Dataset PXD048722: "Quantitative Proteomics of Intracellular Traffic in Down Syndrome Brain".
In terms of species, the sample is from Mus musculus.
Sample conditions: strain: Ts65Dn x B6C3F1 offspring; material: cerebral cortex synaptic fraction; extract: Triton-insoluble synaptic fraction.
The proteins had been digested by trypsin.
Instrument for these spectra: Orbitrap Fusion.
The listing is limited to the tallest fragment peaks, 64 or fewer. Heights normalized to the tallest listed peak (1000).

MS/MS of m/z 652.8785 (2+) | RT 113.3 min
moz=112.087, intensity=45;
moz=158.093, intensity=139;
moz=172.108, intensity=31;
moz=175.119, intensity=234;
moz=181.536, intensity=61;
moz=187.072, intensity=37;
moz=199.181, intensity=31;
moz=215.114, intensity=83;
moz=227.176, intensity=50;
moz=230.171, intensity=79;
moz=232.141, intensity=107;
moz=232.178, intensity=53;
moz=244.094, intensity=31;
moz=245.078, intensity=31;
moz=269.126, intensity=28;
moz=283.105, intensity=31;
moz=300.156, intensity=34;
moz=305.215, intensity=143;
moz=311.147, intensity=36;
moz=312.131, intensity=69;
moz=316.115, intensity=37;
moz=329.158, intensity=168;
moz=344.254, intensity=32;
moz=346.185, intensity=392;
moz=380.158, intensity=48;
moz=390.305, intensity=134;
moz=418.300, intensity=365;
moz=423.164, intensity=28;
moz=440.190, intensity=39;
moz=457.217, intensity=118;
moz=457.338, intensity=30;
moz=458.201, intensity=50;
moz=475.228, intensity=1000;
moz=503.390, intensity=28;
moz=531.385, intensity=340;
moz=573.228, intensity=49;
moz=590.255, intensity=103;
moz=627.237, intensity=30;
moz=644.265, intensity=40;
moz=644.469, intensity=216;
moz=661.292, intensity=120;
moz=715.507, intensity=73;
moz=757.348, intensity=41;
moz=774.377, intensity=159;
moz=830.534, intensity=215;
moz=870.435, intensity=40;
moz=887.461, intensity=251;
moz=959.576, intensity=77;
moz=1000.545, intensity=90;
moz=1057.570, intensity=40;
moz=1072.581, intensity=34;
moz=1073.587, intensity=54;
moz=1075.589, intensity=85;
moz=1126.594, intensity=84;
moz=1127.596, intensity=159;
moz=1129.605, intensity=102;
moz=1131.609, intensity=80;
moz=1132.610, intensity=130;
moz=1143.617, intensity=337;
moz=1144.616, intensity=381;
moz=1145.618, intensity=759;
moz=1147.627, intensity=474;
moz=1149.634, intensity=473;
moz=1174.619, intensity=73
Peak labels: 112.087 (immonium R-NH3) | 158.093 (y1-NH3) | 175.119 (y1) | 187.072 (int. AD) | 199.181 (int. LL-CO) | 215.114 (y2-NH3) | 227.176 (int. LL) | 232.141 (y2) | 244.094 (int. EN) | 245.078 (int. DE) | 300.156 (int. LAD) | 305.215 (whole tag) | 316.115 (int. ADE) | 329.158 (y3-NH3) | 346.185 (y3) | 390.305 (a1) | 418.300 (b1) | 457.217 (y4-H2O) | 458.201 (y4-NH3) | 475.228 (y4) | 503.390 (a2) | 531.385 (b2) | 573.228 (y5-NH3) | 590.255 (y5) | 644.265 (y6-NH3) | 644.469 (b3) | 661.292 (y6) | 715.507 (b4) | 757.348 (y7-NH3) | 774.377 (y7) | 830.534 (b5) | 870.435 (y8-NH3) | 887.461 (y8) | 959.576 (b6)
Proposed sequence: (tmtpro)-LLLADENGR [very high]
Calculated mass: 1303.7421 Da; Mass error: +0.3 ppm; Bonds covered: 8 of 8; Protein match: Electrogenic aspartate/glutamate antiporter SLC25A12, mitochondrial (Slc25a12, Q8BH59); Protein's organism: Mus musculus